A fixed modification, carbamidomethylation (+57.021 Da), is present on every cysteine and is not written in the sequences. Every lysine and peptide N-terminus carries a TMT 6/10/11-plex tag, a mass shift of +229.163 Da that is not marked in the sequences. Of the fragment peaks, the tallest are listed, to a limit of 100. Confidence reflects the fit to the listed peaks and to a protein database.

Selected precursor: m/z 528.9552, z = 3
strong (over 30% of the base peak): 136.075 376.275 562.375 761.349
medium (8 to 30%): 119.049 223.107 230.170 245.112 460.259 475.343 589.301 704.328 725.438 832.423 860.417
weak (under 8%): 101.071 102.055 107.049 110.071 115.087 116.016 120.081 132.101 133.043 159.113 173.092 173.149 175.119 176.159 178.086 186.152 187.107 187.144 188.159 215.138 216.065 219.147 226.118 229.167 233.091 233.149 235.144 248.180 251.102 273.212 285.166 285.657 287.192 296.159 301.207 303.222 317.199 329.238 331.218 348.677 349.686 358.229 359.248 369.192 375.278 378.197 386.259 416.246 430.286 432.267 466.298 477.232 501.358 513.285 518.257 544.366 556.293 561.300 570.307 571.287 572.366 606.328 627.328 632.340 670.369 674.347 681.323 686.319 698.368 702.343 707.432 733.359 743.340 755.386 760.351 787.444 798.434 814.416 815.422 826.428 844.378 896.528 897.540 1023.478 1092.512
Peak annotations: E immonium (102.055); Y immonium (136.075); int(SV-CO) (159.113); int(SV) (187.107); int(YS-CO) (223.107); intact tag (230.170); int(YS-H2O) (233.091); int(YS) (251.102); a1 (303.222); b1 (331.218); y1-NH3 (359.248); y1 (376.275); a2 (432.267); b2 (460.259); y2 (475.343); y3-H2O (544.366); y3 (562.375); b3-H2O (571.287); b3 (589.301); b4-H2O (686.319); b4 (704.328); y4-H2O (707.432); y4 (725.438); a5 (733.359); b5-H2O (743.340); b5 (761.349); a6 (832.423); b6 (860.417); b7 (1023.478)
Sequence: TEEDGVYSVK - 99%
PTMs: only the fixed ones
Elemental formula: C64[13C]8H115N13[15N]2O24
Calculated monoisotopic mass: 1583.8448 Da
Precursor mass error: -0.7 ppm
Observed mass: 1583.844 Da

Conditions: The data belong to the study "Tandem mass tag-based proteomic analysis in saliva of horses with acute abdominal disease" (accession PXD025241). The sample under study is from Equus caballus. Sample details: material: saliva; mixed conditions: acute abdominal disease and healthy horses with pooled internal standard. Digest: trypsin. Which instrument? Q Exactive Plus.